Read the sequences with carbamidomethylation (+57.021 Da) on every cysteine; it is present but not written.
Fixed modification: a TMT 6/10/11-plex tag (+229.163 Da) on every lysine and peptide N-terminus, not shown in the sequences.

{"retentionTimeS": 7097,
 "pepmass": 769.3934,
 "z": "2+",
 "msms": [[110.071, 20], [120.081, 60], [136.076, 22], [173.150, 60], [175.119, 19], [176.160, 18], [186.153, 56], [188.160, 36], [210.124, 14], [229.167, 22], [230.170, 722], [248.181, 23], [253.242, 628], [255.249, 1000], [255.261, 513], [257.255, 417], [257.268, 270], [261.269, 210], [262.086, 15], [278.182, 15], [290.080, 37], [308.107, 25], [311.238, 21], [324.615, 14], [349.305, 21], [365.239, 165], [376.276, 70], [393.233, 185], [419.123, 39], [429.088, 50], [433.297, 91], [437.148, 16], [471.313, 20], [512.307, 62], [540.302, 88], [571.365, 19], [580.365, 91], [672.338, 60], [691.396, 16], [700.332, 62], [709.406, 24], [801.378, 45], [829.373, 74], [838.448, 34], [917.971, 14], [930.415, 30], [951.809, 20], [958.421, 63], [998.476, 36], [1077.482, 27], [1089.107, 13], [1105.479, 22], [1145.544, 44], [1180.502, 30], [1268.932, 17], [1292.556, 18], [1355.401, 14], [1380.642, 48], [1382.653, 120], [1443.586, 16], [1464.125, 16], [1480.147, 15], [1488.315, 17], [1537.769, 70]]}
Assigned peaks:
m/z 376.276: y1
m/z 433.297: y2
m/z 580.365: y3
m/z 709.406: y4
m/z 838.448: y5
m/z 998.476: y6
m/z 1145.544: y7
m/z 393.233: b1
m/z 540.302: b2
m/z 700.332: b3
m/z 829.373: b4
m/z 958.421: b5
m/z 1105.479: b6
m/z 691.396: y4-H2O
m/z 365.239: a1
m/z 512.307: a2
m/z 672.338: a3
m/z 801.378: a4
m/z 1537.769: p
m/z 419.123: internal-CEE
m/z 437.148: internal-FCE
m/z 120.081: F immonium
m/z 136.076: Y immonium
m/z 230.170: tag ion
Rank 1: YFCEEFGK (99%)
Chemical formula: C66[13C]8H106N12[15N]2O19S
Mass error: +2.2 ppm
Explained intensity: 35%
Backbone bonds with an ion: 7 of 7
Protein: Heat shock protein 4b (A0A3Q2DAN5)
Position in protein: 243-250
Precursor neutral mass: 1536.772 Da
Residues the ladder does not order: none

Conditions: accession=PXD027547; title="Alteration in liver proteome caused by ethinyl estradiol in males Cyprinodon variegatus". Sampled organism(s): Cyprinodon variegatus. The sample: run type: fraction series; material: liver; sex: male; TMT mix: 5 ethinyl estradiol 100 ng/L pools and 5 solvent control (DMSO) pools; time: 7 days exposure. Enzyme used for proteolysis: trypsin. Instrument: LTQ Orbitrap Elite.